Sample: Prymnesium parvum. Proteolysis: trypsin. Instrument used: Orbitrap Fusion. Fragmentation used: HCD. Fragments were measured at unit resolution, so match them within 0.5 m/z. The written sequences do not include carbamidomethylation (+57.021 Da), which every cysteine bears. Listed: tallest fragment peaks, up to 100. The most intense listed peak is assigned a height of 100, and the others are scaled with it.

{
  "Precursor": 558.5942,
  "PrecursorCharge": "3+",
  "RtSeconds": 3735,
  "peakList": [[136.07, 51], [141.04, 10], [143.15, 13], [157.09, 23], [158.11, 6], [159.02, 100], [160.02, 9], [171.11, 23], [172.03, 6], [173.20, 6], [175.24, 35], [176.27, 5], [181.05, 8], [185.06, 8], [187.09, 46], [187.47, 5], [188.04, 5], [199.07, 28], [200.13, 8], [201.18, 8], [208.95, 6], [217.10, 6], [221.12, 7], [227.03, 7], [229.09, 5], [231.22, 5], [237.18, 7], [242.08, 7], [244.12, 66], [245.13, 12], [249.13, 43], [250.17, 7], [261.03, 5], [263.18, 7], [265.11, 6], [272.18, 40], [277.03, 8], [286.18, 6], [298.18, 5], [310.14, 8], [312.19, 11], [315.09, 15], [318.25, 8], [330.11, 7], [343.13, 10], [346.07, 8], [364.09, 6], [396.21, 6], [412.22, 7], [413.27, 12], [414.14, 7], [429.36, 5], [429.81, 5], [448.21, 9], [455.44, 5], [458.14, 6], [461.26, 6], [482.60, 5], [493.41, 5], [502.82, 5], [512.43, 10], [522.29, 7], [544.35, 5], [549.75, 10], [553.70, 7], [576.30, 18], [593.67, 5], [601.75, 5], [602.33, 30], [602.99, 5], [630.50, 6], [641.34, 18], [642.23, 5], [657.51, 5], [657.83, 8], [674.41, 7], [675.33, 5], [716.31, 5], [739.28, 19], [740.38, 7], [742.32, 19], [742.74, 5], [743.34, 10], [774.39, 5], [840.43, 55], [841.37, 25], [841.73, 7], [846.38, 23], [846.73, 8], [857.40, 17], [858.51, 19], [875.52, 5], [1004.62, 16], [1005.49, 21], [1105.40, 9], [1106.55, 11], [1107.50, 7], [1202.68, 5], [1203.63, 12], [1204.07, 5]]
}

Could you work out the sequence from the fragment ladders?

Charge 3+ and m/z 558.5942 put the neutral mass of the precursor at 1672.761 Da.

Reading from the C-terminal end, the y series starts at water plus a proton (19.018):
y1 175.24: +156.22 = R
y2 312.19: +136.95 = H
y3 413.27: +101.08 = T
y4 512.43: +99.16 = V
y5 641.34: +128.91 = E
y6 742.32: +100.98 = T
y7 857.40: +115.08 = D
y8 1004.62: +147.22 = F
y10 1202.68: +198.06 = a gap, perhaps P + T, or V + V
From: last y ion; to: whole peptide (MH+); difference: 471.09 = a gap (residues unknown)

b series (read from the N-terminus; start 1.007, a proton):
b? 187.09: +186.08 = a gap, perhaps W, or A + D, or E + G, or S + V
b? 244.12: +57.03 = G
b? 343.13: +99.01 = V

b 343.13 plus y 1202.68 differs from the neutral mass plus two protons by 128.97 = E

What the steps support is <gap 186.08>GVE<gap 198.06>FDTEVTHR; they leave the rest open.

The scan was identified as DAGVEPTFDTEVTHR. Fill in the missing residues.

DA weighs 186.064, for the gap of 186.08.
PT weighs 198.100, for the gap of 198.06.
Its calculated mass is 1672.769 Da, and the precursor gives 1672.761.

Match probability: 0.99
Fragment ions:
y1 +R	175.24
y2 +H	312.19
y3 +T	413.27
y4 +V	512.43
y5 +E	641.34
y6 +T	742.32
y7 +D	857.40
y7^2+	429.36
y8 +F	1004.62
y8^2+	502.82
y10 +PT	1202.68
b2 +DA	187.09
b3 +G	244.12
b4 +V	343.13
y7-17	840.43
a2	159.02
y1-18 or y2^2+	157.09
y5 iso1	642.23
y7-17 iso1	841.37